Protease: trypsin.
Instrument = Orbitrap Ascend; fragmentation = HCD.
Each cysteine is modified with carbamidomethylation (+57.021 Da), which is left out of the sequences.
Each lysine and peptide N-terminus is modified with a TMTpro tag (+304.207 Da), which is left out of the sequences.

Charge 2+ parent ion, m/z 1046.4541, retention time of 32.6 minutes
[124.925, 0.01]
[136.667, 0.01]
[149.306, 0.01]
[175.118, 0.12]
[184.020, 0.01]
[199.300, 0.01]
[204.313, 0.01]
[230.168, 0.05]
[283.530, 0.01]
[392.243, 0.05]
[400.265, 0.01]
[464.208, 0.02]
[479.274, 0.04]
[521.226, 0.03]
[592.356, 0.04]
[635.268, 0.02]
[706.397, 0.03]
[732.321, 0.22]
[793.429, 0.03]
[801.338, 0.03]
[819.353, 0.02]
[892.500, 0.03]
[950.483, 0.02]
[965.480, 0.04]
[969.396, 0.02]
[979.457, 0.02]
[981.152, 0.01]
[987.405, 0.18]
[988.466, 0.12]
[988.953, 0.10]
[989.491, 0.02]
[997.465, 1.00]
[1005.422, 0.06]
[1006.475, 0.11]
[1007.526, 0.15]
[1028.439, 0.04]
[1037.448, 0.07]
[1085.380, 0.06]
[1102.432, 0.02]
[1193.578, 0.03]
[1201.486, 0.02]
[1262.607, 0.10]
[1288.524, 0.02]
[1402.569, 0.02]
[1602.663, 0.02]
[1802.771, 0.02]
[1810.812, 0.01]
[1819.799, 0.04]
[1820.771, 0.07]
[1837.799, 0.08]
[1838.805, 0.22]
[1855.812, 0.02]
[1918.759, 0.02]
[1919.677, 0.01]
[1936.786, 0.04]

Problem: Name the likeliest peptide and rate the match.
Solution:
#1 SSINSVDGES[Phospho]PNGSSDR	99%

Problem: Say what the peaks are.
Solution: 997.465 (precursor-H3PO4(2+)), 732.321 (y7), 987.405 (y10-H3PO4), 1007.526 (b7), 175.118 (y1), 1262.607 (b10-H3PO4), 1037.448 (precursor-H2O(2+)), 1085.380 (y10), 392.243 (b1), 479.274 (b2), 592.356 (b3), 1819.799 (b16-H3PO4), 801.338 (y8-H3PO4), 521.226 (y5), 1193.578 (b9), 892.500 (b6), 793.429 (b5), 706.397 (b4), 1288.524 (y13-H3PO4), 1802.771 (b15), 1102.432 (y11-H3PO4), 1201.486 (y12-H3PO4), 1402.569 (y14-H3PO4), 635.268 (y6), 464.208 (y4)

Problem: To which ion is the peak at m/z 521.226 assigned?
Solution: m/z 521.226 is assigned as y5, that is, the last 5 residues (GSSDR), charge 1+.